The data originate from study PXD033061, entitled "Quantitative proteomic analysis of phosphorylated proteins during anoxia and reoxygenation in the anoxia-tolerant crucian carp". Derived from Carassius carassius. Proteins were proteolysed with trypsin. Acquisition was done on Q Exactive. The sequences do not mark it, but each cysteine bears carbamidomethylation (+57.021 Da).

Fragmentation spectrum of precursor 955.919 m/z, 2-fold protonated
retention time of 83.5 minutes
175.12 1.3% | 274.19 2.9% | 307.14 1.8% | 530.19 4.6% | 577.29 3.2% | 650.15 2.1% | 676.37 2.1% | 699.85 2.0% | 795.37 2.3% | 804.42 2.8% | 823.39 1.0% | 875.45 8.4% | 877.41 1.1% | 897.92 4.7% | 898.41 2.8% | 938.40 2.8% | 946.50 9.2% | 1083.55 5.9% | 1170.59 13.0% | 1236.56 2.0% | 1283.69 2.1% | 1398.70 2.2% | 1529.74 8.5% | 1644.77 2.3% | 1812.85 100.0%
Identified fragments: {"y1": 175.12, "y2": 274.19, "b5-H3PO4": 530.19, "y5": 577.29, "y6": 676.37, "y13++": 699.85, "y7": 804.42, "y8": 875.45, "b9-H3PO4": 938.40, "y9": 946.50, "y10": 1083.55, "y11": 1170.59, "b12-H3PO4": 1236.56, "y13": 1398.70, "y14": 1529.74, "y15": 1644.77}
Top candidate: S[Phospho]VDMDISHAAQVSSEVR (0.99)
Mods: phosphorylation on S1; Explained intensity: 38%; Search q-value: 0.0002; Order taken from the database: S1-V2, D5-I6, S13-E15